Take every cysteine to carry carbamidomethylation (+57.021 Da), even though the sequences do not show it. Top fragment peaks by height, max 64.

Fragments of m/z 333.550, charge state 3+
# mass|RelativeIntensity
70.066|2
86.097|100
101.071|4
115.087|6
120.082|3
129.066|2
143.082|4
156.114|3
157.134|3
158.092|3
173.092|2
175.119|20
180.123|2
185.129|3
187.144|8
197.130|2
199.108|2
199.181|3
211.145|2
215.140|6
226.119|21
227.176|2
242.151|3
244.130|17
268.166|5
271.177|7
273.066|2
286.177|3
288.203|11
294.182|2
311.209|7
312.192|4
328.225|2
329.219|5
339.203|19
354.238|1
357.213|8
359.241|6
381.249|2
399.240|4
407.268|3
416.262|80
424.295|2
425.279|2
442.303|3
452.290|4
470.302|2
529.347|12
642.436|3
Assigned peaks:
| m/z | ion |
|---|---|
| 175.119 | y_1 +R |
| 288.203 | y_2 +I |
| 359.241 | y_3 +A |
| 180.123 | y_3++ |
| 416.262 | y_4 +G |
| 529.347 | y_5 +I |
| 642.436 | y_6 +L |
| 143.082 | b_2 +AA |
| 244.130 | b_3 +T |
| 357.213 | b_4 +L |
| 470.302 | b_5 +L |
| 158.092 | y_1-NH3 |
| 271.177 | y_2-NH3 |
| 399.240 | y_4-NH3 |
| 226.119 | b_3-H2O |
| 339.203 | b_4-H2O |
| 452.290 | b_5-H2O |
| 115.087 | a_2 |
| 329.219 | a_4 |
| 442.303 | a_5 |
| 101.071 | GA-CO internal |
| 129.066 | GA internal |
| 157.134 | AI-CO internal |
| 173.092 | AT internal |
| 185.129 | AI internal |
| 187.144 | TL-CO internal |
| 197.130 | TL-H2O internal |
| 199.181 | LL-CO internal |
| 215.140 | TL internal |
| 227.176 | LL internal |
| 242.151 | IGA internal |
| 268.166 | ATL-H2O internal |
| 286.177 | ATL internal |
| 328.225 | TLL internal |
| 86.097 | imm(L/I) |
Plausible peptides:
1) AATLLIGAIR [99%]
Modified residues: none; Formula: C45H83N13O12; Theoretical neutral mass: 997.6284 Da; Bonds covered: 8 of 9; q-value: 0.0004; Protein match: Pyruvate carboxylase (SMACR_05967, A0A8S8ZUM7); Residues: 723-732; Termini: one end was not made by the enzyme; Stretches of unproven order: none

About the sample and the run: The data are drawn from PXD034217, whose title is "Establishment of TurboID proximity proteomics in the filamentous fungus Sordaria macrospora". Biological source: Sordaria macrospora. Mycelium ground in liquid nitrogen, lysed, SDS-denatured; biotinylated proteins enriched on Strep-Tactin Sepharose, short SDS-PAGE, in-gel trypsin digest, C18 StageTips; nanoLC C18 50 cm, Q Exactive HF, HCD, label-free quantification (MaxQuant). Sample conditions: material: mycelium; medium: Sordaria Westergaard's medium with 50 nM biotin and 40 mg/L arginine; time: 4 days growth; treatment: biotin boost 10 µM, 30 min; extract: biotin affinity purification (Strep-Tactin). The protease here was trypsin. Recorded on Q Exactive HF. Peaks come from MaxQuant's processed lists, in which most multiply charged fragments are given as 1+.